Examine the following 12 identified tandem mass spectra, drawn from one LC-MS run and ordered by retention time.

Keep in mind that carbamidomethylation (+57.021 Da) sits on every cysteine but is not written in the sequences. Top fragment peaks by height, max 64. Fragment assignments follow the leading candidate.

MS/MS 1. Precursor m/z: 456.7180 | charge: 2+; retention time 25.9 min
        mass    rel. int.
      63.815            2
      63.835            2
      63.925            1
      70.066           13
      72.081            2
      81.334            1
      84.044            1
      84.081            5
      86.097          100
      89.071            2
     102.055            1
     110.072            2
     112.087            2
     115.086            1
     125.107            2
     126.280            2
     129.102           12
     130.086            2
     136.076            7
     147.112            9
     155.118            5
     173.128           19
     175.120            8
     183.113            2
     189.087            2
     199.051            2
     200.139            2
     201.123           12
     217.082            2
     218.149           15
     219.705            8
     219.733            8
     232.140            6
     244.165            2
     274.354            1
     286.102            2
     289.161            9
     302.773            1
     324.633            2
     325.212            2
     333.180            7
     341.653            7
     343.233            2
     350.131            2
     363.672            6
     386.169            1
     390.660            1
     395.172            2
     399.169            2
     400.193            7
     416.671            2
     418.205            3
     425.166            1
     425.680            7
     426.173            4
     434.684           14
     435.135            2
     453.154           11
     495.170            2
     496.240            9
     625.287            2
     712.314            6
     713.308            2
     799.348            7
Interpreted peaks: {"84.044": "imm(E-H2O)", "84.081": "imm(K-NH3)", "86.097": "imm(L/I)", "102.055": "imm(E)", "129.102": "y1-H2O", "130.086": "y1-NH3", "136.076": "imm(Y)", "147.112": "y1", "173.128": "a2", "183.113": "b2-H2O", "189.087": "SE-CO internal", "200.139": "y2-H2O", "201.123": "b2", "217.082": "SE internal", "218.149": "y2", "333.180": "y3", "350.131": "YDA internal", "495.170": "SEYD internal", "496.240": "y4", "625.287": "y5", "712.314": "y6", "799.348": "y7"}
Call: LSSEYDAK
Conf.: secure, 99%
Elemental formula: C39H61N9O16
Calculated mass: 911.4236 Da
Cleavages seen: 7 of 7
Protein's organism: Drosophila melanogaster
Order not shown by the fragments: none

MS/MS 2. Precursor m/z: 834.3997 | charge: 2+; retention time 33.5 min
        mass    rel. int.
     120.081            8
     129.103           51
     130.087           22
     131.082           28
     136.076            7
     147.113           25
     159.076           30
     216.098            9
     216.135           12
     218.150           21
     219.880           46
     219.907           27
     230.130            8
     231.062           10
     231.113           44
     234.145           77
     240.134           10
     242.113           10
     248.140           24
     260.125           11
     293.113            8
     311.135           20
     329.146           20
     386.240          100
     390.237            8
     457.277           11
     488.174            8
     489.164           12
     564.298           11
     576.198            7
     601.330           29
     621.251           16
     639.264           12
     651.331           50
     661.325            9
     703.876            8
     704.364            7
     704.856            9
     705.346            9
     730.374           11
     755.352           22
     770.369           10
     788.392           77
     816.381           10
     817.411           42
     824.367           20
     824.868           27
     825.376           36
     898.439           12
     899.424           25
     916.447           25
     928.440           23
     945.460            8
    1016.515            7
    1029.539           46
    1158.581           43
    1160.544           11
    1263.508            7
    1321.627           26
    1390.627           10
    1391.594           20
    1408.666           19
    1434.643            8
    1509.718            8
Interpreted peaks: {"129.103": "y1-H2O", "130.087": "y1-NH3", "131.082": "a2", "136.076": "imm(Y)", "147.113": "y1", "159.076": "b2", "216.135": "y2-H2O", "234.145": "y2", "242.113": "b3-H2O", "260.125": "b3", "293.113": "YE internal", "329.146": "b4-H2O", "390.237": "y4", "564.298": "y6", "621.251": "b6-H2O", "639.264": "b6", "651.331": "y7", "661.325": "y12(2+)", "755.352": "y14(2+)", "770.369": "y8-H2O", "788.392": "y8", "898.439": "y9-H2O", "899.424": "y9-NH3", "916.447": "y9", "1029.539": "y10", "1158.581": "y11", "1321.627": "y12", "1408.666": "y13", "1434.643": "b14", "1509.718": "y14"}
Call: SATSYELQHSSSGVSK
Conf.: secure, 99%
Elemental formula: C69H110N20O28
Calculated mass: 1666.7798 Da
Cleavages seen: 12 of 15
Protein's organism: Drosophila melanogaster
Order not shown by the fragments: S1-A2, G13-V14

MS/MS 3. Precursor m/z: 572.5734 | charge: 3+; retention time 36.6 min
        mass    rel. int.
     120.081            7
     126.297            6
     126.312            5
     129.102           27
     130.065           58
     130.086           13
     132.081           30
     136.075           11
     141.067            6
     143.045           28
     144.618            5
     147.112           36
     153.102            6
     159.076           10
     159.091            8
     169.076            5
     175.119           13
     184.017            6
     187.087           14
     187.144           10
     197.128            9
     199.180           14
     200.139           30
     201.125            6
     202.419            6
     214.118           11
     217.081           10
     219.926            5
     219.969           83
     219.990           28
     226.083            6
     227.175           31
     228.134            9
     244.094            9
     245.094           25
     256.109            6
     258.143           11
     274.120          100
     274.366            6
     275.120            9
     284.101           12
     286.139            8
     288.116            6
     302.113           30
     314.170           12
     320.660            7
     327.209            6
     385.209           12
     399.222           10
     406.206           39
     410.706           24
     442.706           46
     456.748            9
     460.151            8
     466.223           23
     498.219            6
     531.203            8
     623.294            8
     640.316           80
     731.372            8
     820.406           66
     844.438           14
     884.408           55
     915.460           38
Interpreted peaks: {"159.091": "imm(W)", "175.119": "y1", "274.120": "a2", "284.101": "b2-H2O", "288.116": "TDA internal", "302.113": "b2", "320.660": "y6(2+)", "406.206": "y4", "410.706": "y8-CH4SO(2+)", "442.706": "y8(2+)", "498.219": "y9-H2O(2+)", "623.294": "y6-NH3", "640.316": "y6", "820.406": "y8-CH4SO", "884.408": "y8"}
Call: DWTDANEPM[Oxidation]PHGSSR
Conf.: probable, 90%
Elemental formula: C70H102N22O27S
Calculated mass: 1714.7005 Da
Cleavages seen: 5 of 14
Order not shown by the fragments: D1-W2, T3-E7, P8-M9, P10-H11, G12-S14

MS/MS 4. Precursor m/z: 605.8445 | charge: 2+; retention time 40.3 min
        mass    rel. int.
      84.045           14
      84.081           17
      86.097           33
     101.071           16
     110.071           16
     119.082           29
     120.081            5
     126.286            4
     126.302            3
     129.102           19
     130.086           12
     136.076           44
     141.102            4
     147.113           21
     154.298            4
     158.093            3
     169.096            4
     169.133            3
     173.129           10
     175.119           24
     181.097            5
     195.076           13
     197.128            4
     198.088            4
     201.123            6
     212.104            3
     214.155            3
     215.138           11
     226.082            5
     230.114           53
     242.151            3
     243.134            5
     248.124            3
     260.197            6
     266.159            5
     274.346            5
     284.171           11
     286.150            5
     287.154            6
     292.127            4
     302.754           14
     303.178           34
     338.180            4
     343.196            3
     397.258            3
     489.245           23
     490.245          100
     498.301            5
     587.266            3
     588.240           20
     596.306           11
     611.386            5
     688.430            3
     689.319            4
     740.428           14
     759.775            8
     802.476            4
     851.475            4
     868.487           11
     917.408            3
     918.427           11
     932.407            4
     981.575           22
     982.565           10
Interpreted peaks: {"84.045": "imm(E-H2O)", "84.081": "imm(K-NH3)", "86.097": "imm(L/I)", "101.071": "imm(Q)", "110.071": "imm(H)", "129.102": "y1-H2O", "130.086": "y1-NH3", "147.113": "y1", "212.104": "b2-H2O", "230.114": "b2", "266.159": "y2-H2O", "284.171": "y2", "343.196": "b3", "397.258": "y3", "498.301": "y4", "611.386": "y5", "740.428": "y6", "851.475": "y7-NH3", "868.487": "y7", "981.575": "y8"}
Call: TQLQEITLHK
Conf.: secure, 99%
Elemental formula: C53H91N15O17
Calculated mass: 1209.6717 Da
Cleavages seen: 8 of 9
Protein's organism: Drosophila melanogaster
Order not shown by the fragments: T1-Q2

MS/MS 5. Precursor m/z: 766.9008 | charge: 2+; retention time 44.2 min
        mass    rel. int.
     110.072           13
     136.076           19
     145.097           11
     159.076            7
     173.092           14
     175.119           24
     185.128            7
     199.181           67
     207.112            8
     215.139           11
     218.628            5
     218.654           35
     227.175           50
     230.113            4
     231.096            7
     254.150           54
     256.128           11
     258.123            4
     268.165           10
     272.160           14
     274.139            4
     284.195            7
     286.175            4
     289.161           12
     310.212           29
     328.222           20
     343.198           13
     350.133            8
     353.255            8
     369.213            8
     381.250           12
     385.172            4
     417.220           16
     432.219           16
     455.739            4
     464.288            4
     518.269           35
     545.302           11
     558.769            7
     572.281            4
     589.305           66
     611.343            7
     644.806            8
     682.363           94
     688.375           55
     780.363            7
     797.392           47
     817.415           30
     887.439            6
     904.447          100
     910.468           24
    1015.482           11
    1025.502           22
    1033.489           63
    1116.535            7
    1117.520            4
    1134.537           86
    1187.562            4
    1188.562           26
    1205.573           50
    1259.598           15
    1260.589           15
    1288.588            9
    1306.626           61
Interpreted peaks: {"145.097": "TA-CO internal", "173.092": "TA internal", "175.119": "y1", "199.181": "a2", "215.139": "LT internal", "227.175": "b2", "230.113": "TQ internal", "231.096": "TE internal", "254.150": "VAT-H2O internal", "256.128": "TAT-H2O internal", "268.165": "LTA-H2O internal", "272.160": "VAT internal", "274.139": "TAT internal", "286.175": "LTA internal", "289.161": "y2", "310.212": "b3-H2O", "328.222": "b3", "381.250": "b4-H2O", "417.220": "y3", "518.269": "y4", "558.769": "y10-H2O(2+)", "572.281": "y5-NH3", "589.305": "y5", "611.343": "b6-H2O", "644.806": "y12-H2O(2+)", "688.375": "y6", "817.415": "y7", "904.447": "y8", "1015.482": "y9-H2O", "1033.489": "y9", "1116.535": "y10-H2O", "1117.520": "y10-NH3", "1134.537": "y10", "1187.562": "y11-H2O", "1205.573": "y11", "1306.626": "y12"}
Call: LLTATESEVATQNR
Conf.: secure, 99%
Elemental formula: C63H109N19O25
Calculated mass: 1531.7842 Da
Cleavages seen: 12 of 13
Protein's organism: Drosophila melanogaster
Order not shown by the fragments: none

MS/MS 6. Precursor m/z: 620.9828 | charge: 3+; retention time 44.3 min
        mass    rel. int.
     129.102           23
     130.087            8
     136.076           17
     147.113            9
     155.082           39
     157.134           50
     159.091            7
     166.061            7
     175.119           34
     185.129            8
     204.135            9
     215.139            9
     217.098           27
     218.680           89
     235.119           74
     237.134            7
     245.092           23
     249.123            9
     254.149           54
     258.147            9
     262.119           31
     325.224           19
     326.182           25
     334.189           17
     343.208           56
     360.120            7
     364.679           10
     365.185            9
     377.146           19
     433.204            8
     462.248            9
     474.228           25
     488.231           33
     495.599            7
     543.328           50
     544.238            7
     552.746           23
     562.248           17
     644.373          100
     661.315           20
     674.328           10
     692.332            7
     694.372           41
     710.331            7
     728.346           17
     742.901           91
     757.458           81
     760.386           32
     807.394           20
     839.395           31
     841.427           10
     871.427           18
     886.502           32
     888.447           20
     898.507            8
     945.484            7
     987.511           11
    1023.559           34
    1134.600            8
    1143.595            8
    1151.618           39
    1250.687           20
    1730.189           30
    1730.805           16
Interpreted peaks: {"175.119": "y1", "215.139": "LT internal", "235.119": "PH internal", "237.134": "HV internal", "245.092": "b2-NH3", "262.119": "b2", "326.182": "y3-NH3", "334.189": "PHV internal", "343.208": "y3", "360.120": "b3-NH3", "377.146": "b3", "462.248": "PHVQ internal", "488.231": "b8(2+)", "543.328": "y5", "544.238": "b9-NH3(2+)", "552.746": "b9(2+)", "644.373": "y6", "694.372": "y12(2+)", "710.331": "b6", "728.346": "PHVQHE internal", "742.901": "y13(2+)", "757.458": "y7", "886.502": "y8", "1023.559": "y9", "1134.600": "y10-NH3", "1151.618": "y10", "1250.687": "y11"}
Call: FNDPHVQHELTSIPAR
Conf.: secure, 99%
Elemental formula: C82H125N25O25
Calculated mass: 1859.9278 Da
Cleavages seen: 12 of 15
Protein's organism: Drosophila melanogaster
Order not shown by the fragments: F1-N2, S12-I13, P14-A15

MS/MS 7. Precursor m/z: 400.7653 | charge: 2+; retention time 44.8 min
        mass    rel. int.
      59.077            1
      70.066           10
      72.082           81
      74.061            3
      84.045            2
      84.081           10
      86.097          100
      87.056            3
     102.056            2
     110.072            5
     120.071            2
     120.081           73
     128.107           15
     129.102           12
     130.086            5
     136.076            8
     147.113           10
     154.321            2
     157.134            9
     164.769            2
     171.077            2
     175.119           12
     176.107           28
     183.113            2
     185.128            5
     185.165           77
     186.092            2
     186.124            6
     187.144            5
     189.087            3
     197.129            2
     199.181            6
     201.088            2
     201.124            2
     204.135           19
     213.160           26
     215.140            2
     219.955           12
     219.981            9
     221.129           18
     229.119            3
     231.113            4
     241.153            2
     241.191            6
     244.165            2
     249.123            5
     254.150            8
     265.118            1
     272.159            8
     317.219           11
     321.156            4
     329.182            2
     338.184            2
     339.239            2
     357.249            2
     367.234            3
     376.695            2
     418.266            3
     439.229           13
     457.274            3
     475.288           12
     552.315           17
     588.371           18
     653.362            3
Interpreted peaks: {"72.082": "imm(V)", "74.061": "imm(T)", "84.081": "imm(K-NH3)", "86.097": "imm(L/I)", "129.102": "y1-H2O", "130.086": "y1-NH3", "147.113": "y1", "185.165": "a2", "186.124": "y2-H2O", "187.144": "TL-CO internal", "197.129": "TL-H2O internal", "201.124": "y4-NH3(2+)", "204.135": "y2", "213.160": "b2", "215.140": "TL internal", "254.150": "LGT-H2O internal", "272.159": "LGT internal", "317.219": "y3", "329.182": "GTLG internal", "418.266": "y4", "457.274": "y5-H2O", "475.288": "y5", "588.371": "y6"}
Call: VLLGTLGK
Conf.: secure, 99%
Elemental formula: C37H69N9O10
Calculated mass: 799.5167 Da
Cleavages seen: 6 of 7
Protein's organism: Drosophila melanogaster
Order not shown by the fragments: V1-L2

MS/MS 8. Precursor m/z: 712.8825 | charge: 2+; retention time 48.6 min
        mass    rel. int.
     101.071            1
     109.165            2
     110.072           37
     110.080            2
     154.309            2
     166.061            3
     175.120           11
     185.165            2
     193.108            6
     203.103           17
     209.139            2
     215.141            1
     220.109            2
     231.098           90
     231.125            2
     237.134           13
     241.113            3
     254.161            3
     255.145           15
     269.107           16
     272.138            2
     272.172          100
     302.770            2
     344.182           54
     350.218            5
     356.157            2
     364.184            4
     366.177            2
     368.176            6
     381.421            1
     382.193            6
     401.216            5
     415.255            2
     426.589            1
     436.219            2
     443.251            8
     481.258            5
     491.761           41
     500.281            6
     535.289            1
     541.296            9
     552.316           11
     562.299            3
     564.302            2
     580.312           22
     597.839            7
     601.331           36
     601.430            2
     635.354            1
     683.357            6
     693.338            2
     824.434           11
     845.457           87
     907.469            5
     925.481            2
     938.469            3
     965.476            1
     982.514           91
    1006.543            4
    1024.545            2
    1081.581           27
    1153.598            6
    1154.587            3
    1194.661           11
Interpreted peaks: {"110.072": "imm(H)", "175.120": "y1", "203.103": "a2", "209.139": "VH-CO internal", "215.141": "IT internal", "231.098": "b2", "237.134": "VH internal", "241.113": "HM-CO internal", "254.161": "y2-H2O", "255.145": "y2-NH3", "269.107": "HM internal", "272.172": "y2", "344.182": "b3", "350.218": "IVH internal", "368.176": "VHM internal", "382.193": "HMI internal", "401.216": "y3", "415.255": "a4", "443.251": "b4", "481.258": "IVHM internal", "491.761": "y8(2+)", "500.281": "y4", "541.296": "y9(2+)", "552.316": "a5", "562.299": "b5-H2O", "580.312": "b5", "597.839": "y10(2+)", "601.331": "y5", "693.338": "b6-H2O", "824.434": "b7", "845.457": "y7", "907.469": "b8-H2O", "925.481": "b8", "982.514": "y8", "1006.543": "b9-H2O", "1024.545": "b9", "1081.581": "y9", "1153.598": "b10", "1194.661": "y10"}
Call: TEIVHMITVEPR
Conf.: secure, 99%
Elemental formula: C62H105N17O19S
Calculated mass: 1423.7493 Da
Cleavages seen: 9 of 11
Protein's organism: Drosophila melanogaster
Order not shown by the fragments: T1-E2, M6-I7

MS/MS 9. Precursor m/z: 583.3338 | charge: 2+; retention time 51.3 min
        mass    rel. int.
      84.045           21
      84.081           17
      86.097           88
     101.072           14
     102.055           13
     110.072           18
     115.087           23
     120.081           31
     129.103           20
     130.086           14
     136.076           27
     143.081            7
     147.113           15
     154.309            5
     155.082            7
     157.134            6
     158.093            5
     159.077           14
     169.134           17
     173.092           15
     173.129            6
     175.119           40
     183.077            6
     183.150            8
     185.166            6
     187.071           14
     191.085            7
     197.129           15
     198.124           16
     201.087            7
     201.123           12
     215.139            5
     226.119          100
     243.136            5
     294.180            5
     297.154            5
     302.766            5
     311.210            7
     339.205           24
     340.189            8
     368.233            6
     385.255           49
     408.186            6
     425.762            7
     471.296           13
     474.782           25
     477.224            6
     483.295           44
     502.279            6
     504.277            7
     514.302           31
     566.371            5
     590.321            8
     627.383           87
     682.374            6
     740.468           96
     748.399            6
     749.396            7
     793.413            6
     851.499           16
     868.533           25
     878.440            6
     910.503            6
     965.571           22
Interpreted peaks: {"84.045": "imm(E-H2O)", "86.097": "imm(L/I)", "101.072": "imm(Q)", "102.055": "a1", "158.093": "y1-NH3", "173.092": "a2", "175.119": "y1", "183.077": "b2-H2O", "198.124": "PQ-CO internal", "201.087": "b2", "215.139": "LE-CO internal", "226.119": "PQ internal", "243.136": "LE internal", "297.154": "APQ internal", "339.205": "PQI internal", "340.189": "LEP internal", "368.233": "y3-NH3", "385.255": "y3", "408.186": "b4-H2O", "425.762": "y7-H2O(2+)", "474.782": "y8-NH3(2+)", "483.295": "y8(2+)", "514.302": "y4", "627.383": "y5", "740.468": "y6", "851.499": "y7-NH3", "868.533": "y7", "965.571": "y8"}
Call: EAPQILEPLR
Conf.: secure, 99%
Elemental formula: C52H88N14O16
Calculated mass: 1164.6503 Da
Cleavages seen: 7 of 9
Protein's organism: Drosophila melanogaster
Order not shown by the fragments: E1-A2, P8-L9

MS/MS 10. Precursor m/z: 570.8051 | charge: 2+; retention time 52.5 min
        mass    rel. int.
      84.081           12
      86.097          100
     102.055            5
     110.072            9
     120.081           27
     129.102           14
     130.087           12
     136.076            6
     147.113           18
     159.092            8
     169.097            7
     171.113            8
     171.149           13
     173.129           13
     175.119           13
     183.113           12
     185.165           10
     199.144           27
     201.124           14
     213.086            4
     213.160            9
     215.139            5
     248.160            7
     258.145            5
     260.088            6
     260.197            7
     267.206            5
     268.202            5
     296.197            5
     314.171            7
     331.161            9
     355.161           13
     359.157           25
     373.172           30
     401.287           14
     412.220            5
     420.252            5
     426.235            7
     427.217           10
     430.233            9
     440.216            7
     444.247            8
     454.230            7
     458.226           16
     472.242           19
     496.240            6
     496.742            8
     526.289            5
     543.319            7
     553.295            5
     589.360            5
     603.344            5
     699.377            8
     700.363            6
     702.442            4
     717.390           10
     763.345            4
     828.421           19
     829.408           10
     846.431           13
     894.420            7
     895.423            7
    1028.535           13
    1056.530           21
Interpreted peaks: {"84.081": "imm(K-NH3)", "86.097": "imm(L/I)", "110.072": "imm(H)", "129.102": "y1-H2O", "130.087": "y1-NH3", "147.113": "y1", "159.092": "imm(W)", "248.160": "y2", "420.252": "y7(2+)", "589.360": "y5", "702.442": "y6"}
Call: WDHLLDLTK
Conf.: secure, 99%
Elemental formula: C53H81N13O15
Calculated mass: 1139.5975 Da
Cleavages seen: 5 of 8
Protein's organism: Drosophila melanogaster
Order not shown by the fragments: W1-D2, L5-L7

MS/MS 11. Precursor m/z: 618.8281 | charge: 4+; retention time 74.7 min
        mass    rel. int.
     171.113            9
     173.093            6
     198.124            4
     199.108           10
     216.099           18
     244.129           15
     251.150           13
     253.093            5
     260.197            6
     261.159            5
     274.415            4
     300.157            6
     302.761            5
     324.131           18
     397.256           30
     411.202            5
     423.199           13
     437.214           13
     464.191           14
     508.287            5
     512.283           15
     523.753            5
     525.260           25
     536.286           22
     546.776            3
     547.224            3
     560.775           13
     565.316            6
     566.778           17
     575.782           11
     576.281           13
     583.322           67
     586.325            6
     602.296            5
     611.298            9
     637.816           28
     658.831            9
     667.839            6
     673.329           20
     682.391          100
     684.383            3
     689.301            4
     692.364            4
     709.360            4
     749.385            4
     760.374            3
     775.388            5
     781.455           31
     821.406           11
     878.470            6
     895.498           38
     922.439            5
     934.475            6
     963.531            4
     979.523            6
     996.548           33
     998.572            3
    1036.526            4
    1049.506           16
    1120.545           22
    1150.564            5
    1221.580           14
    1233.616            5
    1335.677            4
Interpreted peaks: {"171.113": "VA internal", "173.093": "AT internal", "199.108": "TP internal", "216.099": "TN internal", "244.129": "b3", "251.150": "HL internal", "253.093": "DH internal", "260.197": "y2", "261.159": "y7(3+)", "300.157": "IDA internal", "324.131": "ADH internal", "397.256": "y3", "423.199": "VADH internal", "437.214": "b5-H2O", "464.191": "PNDH internal", "512.283": "y4", "523.753": "b10-H2O(2+)", "565.316": "y5-H2O", "583.322": "y5", "586.325": "PLFID internal", "637.816": "b12-H2O(2+)", "673.329": "b13-H2O(2+)", "682.391": "y6", "689.301": "b7-H2O", "781.455": "y7", "878.470": "y8-NH3", "895.498": "y8", "979.523": "y9-NH3", "996.548": "y9"}
Call: AATPNDHPLFIDALTNVVADHLK
Conf.: probable, 90%
Elemental formula: C111H174N30O34
Calculated mass: 2471.2809 Da
Cleavages seen: 9 of 22
Protein's organism: Drosophila melanogaster
Order not shown by the fragments: A1-T3, P4-L14, L22-K23

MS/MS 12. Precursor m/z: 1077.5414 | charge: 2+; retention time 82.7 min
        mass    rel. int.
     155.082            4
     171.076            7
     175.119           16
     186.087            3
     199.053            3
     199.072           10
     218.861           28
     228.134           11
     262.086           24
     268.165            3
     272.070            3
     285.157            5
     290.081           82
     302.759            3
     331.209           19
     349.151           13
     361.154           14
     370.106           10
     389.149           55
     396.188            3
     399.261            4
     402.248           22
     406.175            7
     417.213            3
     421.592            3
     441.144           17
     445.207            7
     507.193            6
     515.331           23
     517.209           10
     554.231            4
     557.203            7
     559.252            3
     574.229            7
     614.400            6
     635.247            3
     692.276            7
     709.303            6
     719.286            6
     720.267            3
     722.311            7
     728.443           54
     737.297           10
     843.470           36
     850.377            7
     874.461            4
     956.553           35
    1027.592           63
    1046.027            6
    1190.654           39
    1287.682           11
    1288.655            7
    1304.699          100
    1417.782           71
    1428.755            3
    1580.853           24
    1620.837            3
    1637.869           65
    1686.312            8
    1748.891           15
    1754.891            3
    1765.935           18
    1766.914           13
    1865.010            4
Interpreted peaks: {"175.119": "y1", "186.087": "QG internal", "228.134": "VQ internal", "262.086": "a2", "272.070": "b2-H2O", "285.157": "VQG internal", "290.081": "b2", "331.209": "y3", "349.151": "QGY internal", "361.154": "a3", "389.149": "b3", "402.248": "y4", "515.331": "y5", "517.209": "b4", "557.203": "b5-NH3", "574.229": "b5", "614.400": "y6", "709.303": "a6", "719.286": "b6-H2O", "720.267": "b6-NH3", "728.443": "y7", "737.297": "b6", "843.470": "y8", "850.377": "b7", "874.461": "y16-H2O(2+)", "956.553": "y9", "1027.592": "y10", "1190.654": "y11", "1287.682": "y12-NH3", "1304.699": "y12", "1417.782": "y13", "1580.853": "y14", "1620.837": "y15-NH3", "1637.869": "y15", "1748.891": "y16-NH3", "1765.935": "y16", "1865.010": "y17"}
Call: CEVQGYINYAIDNVLAGVR
Conf.: secure, 99%
Elemental formula: C94H148N26O30S
Calculated mass: 2153.0575 Da
Cleavages seen: 16 of 18
Order not shown by the fragments: C1-E2, G17-V18

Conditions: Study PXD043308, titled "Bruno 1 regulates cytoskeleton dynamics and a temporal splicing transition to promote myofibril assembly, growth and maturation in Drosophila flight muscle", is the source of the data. Organism of origin: Drosophila melanogaster. Conditions of this sample: material: flight muscle. Enzyme: trypsin. Fragmentation: HCD; instrument: Q Exactive HF.